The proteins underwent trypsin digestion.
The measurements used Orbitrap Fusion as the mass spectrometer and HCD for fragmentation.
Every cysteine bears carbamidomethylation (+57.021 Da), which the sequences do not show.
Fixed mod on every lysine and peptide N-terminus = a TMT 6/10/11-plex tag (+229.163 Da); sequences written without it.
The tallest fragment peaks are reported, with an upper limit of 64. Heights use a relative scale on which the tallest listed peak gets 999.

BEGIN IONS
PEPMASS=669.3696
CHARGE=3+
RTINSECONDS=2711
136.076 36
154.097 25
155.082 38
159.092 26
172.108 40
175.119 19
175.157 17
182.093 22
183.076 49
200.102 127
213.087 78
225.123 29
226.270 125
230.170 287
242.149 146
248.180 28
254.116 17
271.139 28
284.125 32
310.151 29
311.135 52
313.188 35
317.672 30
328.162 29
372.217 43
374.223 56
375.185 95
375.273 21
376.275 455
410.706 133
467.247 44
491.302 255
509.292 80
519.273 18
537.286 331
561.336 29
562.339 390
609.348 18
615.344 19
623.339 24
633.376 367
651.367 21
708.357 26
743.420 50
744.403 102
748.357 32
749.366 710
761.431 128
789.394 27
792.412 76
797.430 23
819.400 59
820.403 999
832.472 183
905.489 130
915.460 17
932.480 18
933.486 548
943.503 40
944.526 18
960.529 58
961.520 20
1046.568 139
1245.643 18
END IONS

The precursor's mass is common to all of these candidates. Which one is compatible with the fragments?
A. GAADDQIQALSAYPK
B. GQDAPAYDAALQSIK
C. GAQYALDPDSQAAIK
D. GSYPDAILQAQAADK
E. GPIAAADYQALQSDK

D: GSYPDAILQAQAADK. b and y ion matches: 1 for A, 2 for B, 1 for C, 13 for D and 2 for E.

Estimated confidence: 0.99
Assigned peaks: b6 820.403, b5 749.366, b7 933.486, y1 376.275, y3 562.339, y4 633.376, b3 537.286, intact tag 230.170, y2 491.302, y6 832.472, int. LQ 242.149, b8 1046.568, a7 905.489, y5 761.431, int. QA 200.102, y5-NH3 744.403, a3 509.292, int. PD 213.087, a6 792.412, y7 960.529, b2 374.223, y5-H2O 743.420, y5-H2O^2 372.217, int. QA-CO 172.108, y7-NH3 943.503, immonium Y 136.076, int. LQA 313.188, int. PDA 284.125, int. QAQ 328.162, int. AQA 271.139, b3-H2O 519.273